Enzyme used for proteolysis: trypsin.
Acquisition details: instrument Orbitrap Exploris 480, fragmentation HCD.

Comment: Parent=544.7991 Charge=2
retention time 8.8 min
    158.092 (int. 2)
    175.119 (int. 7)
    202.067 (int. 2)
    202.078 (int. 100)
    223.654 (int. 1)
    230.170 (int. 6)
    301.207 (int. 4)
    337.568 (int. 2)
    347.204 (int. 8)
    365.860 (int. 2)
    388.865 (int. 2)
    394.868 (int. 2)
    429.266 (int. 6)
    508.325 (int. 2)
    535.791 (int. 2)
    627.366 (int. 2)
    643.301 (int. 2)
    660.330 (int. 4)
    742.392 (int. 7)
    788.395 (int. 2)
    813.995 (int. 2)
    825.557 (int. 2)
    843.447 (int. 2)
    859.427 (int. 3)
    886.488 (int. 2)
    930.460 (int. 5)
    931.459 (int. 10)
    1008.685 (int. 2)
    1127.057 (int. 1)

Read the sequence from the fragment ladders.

Precursor record: m/z 544.7991 | charge 2+ | neutral mass 1087.584 Da.

Beginning at water plus a proton (19.018), read the y ions from the C-terminus:
y1 175.119: +156.101 = R
y3 347.204: +172.085 = a gap that may be A + T (this step gives no order)
y? 660.330: +313.126 = a gap, not read here
y? 788.395: +128.065 = Q
Final y -> MH+: 300.20 = A with the terminal +229.16

b-ion series, N-terminus onward, starting at 1.007 (a proton):
b1 301.207: +300.200 = A with the terminal +229.16
b2 429.266: +128.059 = Q
b4 627.366: +198.100 = a gap that may be P + T (this step gives no order)
b5 742.392: +115.026 = D
b6 843.447: +101.055 = T
Last b -> MH+ - H2O (whole peptide): 227.13 = a gap that may be A + R, or L/I + N, or Q + V (this step gives no order)

b 843.447 plus y 175.119 differs from the neutral mass plus two protons by 71.03 = A

From these steps alone: [+229.1629]-AQ[gap 198.100]DTAR.

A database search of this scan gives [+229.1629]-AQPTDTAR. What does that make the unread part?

198.100 = PT (calculated 198.100)
The peptide's calculated mass is 1087.582 Da.

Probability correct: 0.99
Peaks accounted for: y3 at 347.204, y1 at 175.119, b5 at 742.392, b2 at 429.266, intact tag at 230.170, b1 at 301.207, y6 at 660.330, b6 at 843.447, p-18^2 at 535.791, y7 at 788.395, b4 at 627.366, y1-17 at 158.092, y6-17 at 643.301